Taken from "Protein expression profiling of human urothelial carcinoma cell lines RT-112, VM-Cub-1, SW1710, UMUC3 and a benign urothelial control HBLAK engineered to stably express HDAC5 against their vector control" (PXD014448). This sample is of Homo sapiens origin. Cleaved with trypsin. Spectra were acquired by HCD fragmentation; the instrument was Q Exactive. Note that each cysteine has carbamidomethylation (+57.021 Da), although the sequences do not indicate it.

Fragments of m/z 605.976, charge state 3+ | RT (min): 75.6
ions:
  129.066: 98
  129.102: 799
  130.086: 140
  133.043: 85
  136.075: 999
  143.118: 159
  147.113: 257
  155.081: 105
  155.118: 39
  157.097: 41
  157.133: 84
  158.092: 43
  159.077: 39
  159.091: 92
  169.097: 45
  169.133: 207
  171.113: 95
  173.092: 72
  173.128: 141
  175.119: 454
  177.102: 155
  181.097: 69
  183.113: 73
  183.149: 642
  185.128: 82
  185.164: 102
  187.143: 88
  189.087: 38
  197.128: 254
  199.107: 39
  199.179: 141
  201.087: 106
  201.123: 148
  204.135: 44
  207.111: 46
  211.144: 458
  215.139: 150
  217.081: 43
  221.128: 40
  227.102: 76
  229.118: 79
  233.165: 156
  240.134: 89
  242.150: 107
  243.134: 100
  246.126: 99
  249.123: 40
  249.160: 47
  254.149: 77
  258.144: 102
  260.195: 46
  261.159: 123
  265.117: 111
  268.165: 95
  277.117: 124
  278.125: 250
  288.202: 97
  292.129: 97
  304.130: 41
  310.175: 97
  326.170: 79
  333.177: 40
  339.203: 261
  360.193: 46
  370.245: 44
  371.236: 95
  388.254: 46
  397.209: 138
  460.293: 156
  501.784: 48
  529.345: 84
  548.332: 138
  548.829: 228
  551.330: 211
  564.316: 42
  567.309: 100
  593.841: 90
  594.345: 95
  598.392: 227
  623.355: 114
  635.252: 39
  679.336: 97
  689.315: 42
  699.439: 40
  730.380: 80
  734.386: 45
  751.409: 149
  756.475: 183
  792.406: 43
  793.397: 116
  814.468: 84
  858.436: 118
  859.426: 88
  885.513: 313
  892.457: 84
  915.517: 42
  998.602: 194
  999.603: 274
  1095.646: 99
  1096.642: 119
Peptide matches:
* YEPVAEIGVGAYGTVYK (confidence 0.90)
Explained intensity: 22%
Backbone bonds with an ion: 7 of 16
Source protein: Cyclin-dependent kinase 4 (CDK4, P11802)
Residues: 6-22
Species: Homo sapiens
Residues the ladder does not order: Y1-E6, I7-G8, G10-A11, G13-V15
Peak annotations: y1-H2O 129.102 | y1-NH3 130.086 | imm(Y) 136.075 | y1 147.113 | a2 265.117 | y2 310.175 | y11 2+ 564.316 | y5 567.309 | b6 689.315 | y6 730.380 | y8 858.436 | b8 859.426